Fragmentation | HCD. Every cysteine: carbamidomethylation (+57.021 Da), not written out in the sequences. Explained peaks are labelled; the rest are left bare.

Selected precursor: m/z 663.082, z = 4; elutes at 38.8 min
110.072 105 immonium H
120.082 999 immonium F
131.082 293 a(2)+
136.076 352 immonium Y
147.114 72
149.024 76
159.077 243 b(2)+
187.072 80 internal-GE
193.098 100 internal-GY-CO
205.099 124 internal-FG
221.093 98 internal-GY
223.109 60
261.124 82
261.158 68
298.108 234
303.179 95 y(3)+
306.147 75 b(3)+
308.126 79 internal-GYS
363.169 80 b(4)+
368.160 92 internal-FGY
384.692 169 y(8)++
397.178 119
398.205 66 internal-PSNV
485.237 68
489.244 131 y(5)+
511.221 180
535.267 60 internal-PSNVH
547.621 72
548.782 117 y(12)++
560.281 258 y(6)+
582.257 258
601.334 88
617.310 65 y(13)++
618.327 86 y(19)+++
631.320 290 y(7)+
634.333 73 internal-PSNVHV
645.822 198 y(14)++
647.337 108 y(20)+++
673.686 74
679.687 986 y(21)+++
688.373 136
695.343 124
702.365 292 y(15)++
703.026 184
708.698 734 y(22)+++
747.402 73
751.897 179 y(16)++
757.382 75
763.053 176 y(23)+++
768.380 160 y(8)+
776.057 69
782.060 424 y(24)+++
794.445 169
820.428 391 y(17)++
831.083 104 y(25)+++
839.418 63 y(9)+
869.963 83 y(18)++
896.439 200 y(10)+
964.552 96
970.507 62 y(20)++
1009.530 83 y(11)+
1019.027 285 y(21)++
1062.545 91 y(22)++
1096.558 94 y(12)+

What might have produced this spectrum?
SAFGYSPSNVHVIGHSLGAHAAGEAGR
P(correct): 99%
Also possible: nothing close

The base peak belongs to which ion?
At m/z 120.082 the ion is immonium F, which denotes the immonium ion of phenylalanine.

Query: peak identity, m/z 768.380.
m/z 768.380: y(8)+, the last 8 residues (HAAGEAGR), charge 1+.

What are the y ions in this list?
y3, y5, y6, y7, y8, y9, y10, y11, y12, y13, y14, y15, y16, y17, y18, y19, y20, y21, y22, y23, y24 and y25.